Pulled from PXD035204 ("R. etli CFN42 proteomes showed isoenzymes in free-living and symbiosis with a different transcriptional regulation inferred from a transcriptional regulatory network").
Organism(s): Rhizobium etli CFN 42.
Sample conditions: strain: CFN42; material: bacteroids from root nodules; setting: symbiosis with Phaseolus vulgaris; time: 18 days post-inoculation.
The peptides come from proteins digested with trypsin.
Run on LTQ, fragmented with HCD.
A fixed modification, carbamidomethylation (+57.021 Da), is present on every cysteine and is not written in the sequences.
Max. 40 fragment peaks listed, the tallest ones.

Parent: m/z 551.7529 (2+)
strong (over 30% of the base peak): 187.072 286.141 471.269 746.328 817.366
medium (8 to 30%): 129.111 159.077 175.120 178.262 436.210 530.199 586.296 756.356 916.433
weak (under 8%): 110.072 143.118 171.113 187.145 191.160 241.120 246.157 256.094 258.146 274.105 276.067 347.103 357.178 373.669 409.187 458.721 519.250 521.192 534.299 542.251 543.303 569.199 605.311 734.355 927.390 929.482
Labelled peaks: 817.366 [y7] | 471.269 [y4] | 746.328 [y6] | 187.072 [b2] | 286.141 [b3] | 159.077 [a2] | 175.120 [y1] | 586.296 [y5] | 916.433 [y8] | 357.178 [b4] | 373.669 [y6++] | 171.113 [int. AV] | 258.146 [a3] | 143.118 [int. AV-CO] | 347.103 [int. ACD] | 409.187 [y7++] | 246.157 [y2] | 276.067 [int. CD] | 458.721 [y8++]
Sequence: DAVACDPQAR (0.99)
Modified residues: only the fixed ones
Theoretical neutral mass: 1101.4873 Da
Error: +3.6 ppm
Matched intensity: 77%
Bond coverage: 7 of 9
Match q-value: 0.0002
Protein: Hypothetical conserved protein (RHE_CH00621, Q2KCJ9)
Protein positions: 106-115
Observed mass: 1101.491 Da